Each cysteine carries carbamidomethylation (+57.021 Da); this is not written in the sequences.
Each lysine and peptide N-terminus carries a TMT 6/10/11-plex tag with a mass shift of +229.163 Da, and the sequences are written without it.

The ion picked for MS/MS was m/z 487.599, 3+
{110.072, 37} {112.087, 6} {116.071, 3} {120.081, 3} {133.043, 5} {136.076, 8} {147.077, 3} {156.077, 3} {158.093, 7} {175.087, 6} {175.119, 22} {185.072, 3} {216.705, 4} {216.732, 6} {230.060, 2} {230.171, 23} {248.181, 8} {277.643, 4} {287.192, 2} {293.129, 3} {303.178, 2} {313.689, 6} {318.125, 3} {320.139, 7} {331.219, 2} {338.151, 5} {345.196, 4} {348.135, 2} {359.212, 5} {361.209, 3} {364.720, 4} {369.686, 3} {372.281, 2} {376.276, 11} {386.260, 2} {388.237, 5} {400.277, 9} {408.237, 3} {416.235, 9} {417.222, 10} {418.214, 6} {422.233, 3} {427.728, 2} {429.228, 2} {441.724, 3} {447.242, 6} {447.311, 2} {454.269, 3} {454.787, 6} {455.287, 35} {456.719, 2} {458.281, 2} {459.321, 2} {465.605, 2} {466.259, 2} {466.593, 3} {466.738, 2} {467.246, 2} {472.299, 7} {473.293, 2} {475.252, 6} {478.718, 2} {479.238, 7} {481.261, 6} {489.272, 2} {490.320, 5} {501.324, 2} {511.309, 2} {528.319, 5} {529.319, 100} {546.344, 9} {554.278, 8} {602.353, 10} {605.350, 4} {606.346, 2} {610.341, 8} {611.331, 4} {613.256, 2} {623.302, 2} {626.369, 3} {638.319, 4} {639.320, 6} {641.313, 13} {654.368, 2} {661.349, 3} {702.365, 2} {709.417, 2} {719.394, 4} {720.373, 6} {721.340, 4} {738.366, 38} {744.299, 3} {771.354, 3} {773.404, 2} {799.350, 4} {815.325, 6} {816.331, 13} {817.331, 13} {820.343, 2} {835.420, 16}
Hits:
1) ELGPPPSHNAGR (high, 99%)
Modifications: only the fixed ones | Calculated mass: 1459.7735 Da | Matched intensity: 47% | Bond coverage: 10 of 11 | Organism: Rattus norvegicus | Neutral mass: 1459.775 Da | Order not fixed by the main ion series: A10-G11
Peak identities: 175.119 -> y(1), 303.178 -> y(3), 417.222 -> y(4), 554.278 -> y(5), 277.643 -> y(5)(2+), 641.313 -> y(6), 738.366 -> y(7), 369.686 -> y(7)(2+), 835.420 -> y(8), 418.214 -> y(8)(2+), 466.738 -> y(9)(2+), 359.212 -> b(1), 472.299 -> b(2), 529.319 -> b(3), 626.369 -> b(4), 158.093 -> y(1)-17, 623.302 -> y(6)-18, 721.340 -> y(7)-17, 511.309 -> b(3)-18, 331.219 -> a(1), 501.324 -> a(3), 110.072 -> imm(H), 112.087 -> imm(R-17), 230.171 -> cleaved tag

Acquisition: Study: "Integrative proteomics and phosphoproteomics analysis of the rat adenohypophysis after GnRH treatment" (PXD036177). organism=Rattus norvegicus. Conditions of this sample: material: adenohypophysis; multiplexed conditions: negative control and GnRH (gonadorelin) treated. Digestion protease: trypsin. Acquired on Q Exactive HF with HCD.